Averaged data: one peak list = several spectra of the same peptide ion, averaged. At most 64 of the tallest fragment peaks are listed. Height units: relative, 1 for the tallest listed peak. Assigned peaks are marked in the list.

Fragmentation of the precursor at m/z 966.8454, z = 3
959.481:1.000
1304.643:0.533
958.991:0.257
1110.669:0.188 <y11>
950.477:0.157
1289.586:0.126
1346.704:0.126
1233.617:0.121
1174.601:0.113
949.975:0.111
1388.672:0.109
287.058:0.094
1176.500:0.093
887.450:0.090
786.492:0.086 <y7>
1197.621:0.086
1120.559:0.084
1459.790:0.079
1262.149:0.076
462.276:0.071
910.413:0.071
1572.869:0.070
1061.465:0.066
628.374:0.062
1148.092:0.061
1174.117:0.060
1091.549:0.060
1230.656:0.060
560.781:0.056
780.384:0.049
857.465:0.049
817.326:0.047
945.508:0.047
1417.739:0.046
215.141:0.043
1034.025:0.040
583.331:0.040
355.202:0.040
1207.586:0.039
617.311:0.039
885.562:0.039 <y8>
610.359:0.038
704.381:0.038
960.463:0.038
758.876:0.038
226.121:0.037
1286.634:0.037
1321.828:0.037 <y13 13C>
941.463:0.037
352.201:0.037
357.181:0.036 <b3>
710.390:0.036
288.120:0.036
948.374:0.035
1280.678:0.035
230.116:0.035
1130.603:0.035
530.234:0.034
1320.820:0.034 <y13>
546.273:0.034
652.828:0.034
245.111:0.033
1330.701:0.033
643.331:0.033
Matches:
#1 LNEAFINAMAEIC(+57.02)TPLPGAVSLLNAIR - weak, 60%
#2 LGIHHIKTELEELGFEALYPNRYR - very weak, 10%

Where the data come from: Species of origin: Escherichia coli. Fragmentation type: HCD.